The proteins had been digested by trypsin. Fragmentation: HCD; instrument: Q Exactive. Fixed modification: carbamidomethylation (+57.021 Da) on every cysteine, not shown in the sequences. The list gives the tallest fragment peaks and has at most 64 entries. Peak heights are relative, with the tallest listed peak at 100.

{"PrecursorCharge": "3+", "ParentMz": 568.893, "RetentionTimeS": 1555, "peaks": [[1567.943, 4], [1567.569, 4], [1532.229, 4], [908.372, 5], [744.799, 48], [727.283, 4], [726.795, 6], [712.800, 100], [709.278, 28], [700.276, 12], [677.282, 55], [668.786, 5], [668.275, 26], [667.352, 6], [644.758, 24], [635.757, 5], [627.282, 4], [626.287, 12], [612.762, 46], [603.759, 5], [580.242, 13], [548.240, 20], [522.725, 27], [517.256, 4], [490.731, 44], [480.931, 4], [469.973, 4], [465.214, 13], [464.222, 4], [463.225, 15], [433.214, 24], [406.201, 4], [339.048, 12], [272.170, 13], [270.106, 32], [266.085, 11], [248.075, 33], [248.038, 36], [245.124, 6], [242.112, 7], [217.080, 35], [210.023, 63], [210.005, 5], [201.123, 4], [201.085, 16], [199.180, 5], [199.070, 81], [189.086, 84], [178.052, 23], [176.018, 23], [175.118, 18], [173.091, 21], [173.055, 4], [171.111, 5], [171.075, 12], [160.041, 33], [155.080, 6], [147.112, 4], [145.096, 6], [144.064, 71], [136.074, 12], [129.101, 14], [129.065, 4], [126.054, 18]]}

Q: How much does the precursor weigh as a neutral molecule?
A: 1703.657 Da; that is (m/z − 1.00728) times 3.

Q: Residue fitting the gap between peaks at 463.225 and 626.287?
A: Taking the difference yields 163.062, in agreement with tyrosine (Y), residue mass 163.063.

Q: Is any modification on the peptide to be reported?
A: Yes - oxidation on M9.

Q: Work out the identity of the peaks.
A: {"175.118": "y1", "406.201": "y4", "463.225": "y5", "626.287": "y6", "465.214": "y8^2", "522.725": "y9^2", "580.242": "y10^2", "644.758": "y11^2", "709.278": "y12^2", "744.799": "y13^2", "217.080": "b2", "245.124": "y2-17", "433.214": "y8-64^2", "490.731": "y9-64^2", "548.240": "y10-64^2", "612.762": "y11-64^2", "635.757": "y11-18^2", "677.282": "y12-64^2", "700.276": "y12-18^2", "712.800": "y13-64^2", "199.070": "b2-18", "270.106": "b3-18", "189.086": "a2", "136.074": "Imm-Y"}

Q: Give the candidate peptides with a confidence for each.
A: {"DTAEEDDRM[Oxidation]YGGSSR": 0.99}

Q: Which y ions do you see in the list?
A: y1, y4, y5, y6, y8, y9, y10, y11, y12 and y13.

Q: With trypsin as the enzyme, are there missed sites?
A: Count: 1. Location: after R8.

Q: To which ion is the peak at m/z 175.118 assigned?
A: Peak at m/z 175.118, assigned y1: the last residue (R), charge 1+.

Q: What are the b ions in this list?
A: b2.